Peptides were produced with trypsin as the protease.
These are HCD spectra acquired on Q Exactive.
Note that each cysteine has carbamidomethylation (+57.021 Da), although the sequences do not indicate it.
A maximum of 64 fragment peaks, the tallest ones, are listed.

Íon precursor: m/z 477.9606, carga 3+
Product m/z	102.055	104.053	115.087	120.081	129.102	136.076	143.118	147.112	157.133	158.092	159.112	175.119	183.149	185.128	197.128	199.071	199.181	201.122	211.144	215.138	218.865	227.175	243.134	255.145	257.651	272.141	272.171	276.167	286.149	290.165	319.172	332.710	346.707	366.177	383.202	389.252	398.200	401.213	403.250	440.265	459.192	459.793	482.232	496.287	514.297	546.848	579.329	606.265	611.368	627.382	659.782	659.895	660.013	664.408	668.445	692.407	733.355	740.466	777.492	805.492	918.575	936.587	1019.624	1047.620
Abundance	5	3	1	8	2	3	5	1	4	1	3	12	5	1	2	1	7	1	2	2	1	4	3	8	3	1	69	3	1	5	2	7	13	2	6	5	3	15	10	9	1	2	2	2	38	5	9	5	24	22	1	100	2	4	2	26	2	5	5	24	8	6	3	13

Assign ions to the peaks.
175.119 -> y1 +R, 272.171 -> y2 +P, 401.213 -> y3 +E, 514.297 -> y4 +I, 257.651 -> y4++, 627.382 -> y5 +L, 740.466 -> y6 +L, 936.587 -> y8 +PV, 546.848 -> y9++ +R, 611.368 -> y10++ +E, 659.895 -> y11++ +P, 440.265 -> y11+++, 211.144 -> b2 +LP, 496.287 -> b4 +ER, 692.407 -> b6 +PV, 346.707 -> b6++, 805.492 -> b7 +L, 403.250 -> b7++, 918.575 -> b8 +L, 459.793 -> b8++, 158.092 -> y1-NH3, 255.145 -> y2-NH3, 383.202 -> y3-H2O, 183.149 -> a2, 777.492 -> a7, 197.128 -> internal-PV, 199.181 -> internal-LL-CO, 215.138 -> internal-IE-CO, 227.175 -> internal-LL, 243.134 -> internal-IE, 286.149 -> internal-ER, 102.055 -> immonium E

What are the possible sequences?
LPERPVLLIEPR (very strong)